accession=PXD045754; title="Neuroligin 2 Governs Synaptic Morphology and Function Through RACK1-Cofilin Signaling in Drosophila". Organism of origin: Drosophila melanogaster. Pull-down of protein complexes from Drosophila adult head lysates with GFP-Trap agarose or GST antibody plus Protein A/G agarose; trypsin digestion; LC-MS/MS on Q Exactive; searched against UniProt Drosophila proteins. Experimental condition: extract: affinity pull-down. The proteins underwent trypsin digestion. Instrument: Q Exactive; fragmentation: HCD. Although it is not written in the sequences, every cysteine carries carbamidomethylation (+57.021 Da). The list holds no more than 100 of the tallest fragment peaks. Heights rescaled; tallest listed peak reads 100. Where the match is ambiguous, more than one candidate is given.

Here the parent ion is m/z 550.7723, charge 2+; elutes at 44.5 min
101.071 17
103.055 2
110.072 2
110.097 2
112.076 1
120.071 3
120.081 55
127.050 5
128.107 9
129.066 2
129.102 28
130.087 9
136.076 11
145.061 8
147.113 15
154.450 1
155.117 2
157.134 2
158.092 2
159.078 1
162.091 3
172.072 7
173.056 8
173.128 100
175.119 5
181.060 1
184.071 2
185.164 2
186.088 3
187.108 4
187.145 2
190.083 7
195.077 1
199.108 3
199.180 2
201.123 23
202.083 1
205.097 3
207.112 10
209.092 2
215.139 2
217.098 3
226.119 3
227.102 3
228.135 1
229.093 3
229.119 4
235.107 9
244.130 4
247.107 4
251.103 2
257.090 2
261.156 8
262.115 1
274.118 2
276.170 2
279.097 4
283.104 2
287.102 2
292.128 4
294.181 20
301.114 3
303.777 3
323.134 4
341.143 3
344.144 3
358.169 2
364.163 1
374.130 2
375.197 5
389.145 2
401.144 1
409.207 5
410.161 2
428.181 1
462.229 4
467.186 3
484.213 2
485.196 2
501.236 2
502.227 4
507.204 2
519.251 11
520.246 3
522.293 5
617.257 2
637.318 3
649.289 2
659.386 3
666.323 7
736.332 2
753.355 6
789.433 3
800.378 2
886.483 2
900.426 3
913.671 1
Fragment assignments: {"120.081": "F immonium", "127.050": "int GS-H2O", "129.102": "y1-H2O", "130.087": "y1-NH3", "145.061": "int GS", "147.113": "y1", "173.128": "a2", "184.071": "int SN-H2O", "201.123": "b2", "202.083": "int SN", "205.097": "int FG", "207.112": "int FS-CO", "217.098": "int FS-H2O", "229.093": "int NN", "235.107": "int FS", "244.130": "y2-NH3", "261.156": "y2", "274.118": "int SFG-H2O", "292.128": "int SFG", "358.169": "y3-NH3", "375.197": "y3", "462.229": "y4", "501.236": "y5-H2O", "502.227": "y5-NH3", "519.251": "y5", "649.289": "y6-NH3", "666.323": "y6", "736.332": "y7-NH3", "753.355": "y7", "900.426": "y8"}
Shortlist:
1) TVFSFGSNNK | 99%
PTMs: none
Molecular formula: C49H73N13O16
Calculated monoisotopic mass: 1099.5298 Da
Error: +0.2 ppm
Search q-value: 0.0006
Source protein: 26S proteasome non-ATPase regulatory subunit 2 (Rpn1, Q9VW54)
Residues: 499-508
Probably co-isolated: DGQYDLDFK/2 at m/z 550.75, with b2 173.056, y2 294.181, b3 301.114, y3 409.207, y4 522.293, y5 637.318, y6 800.378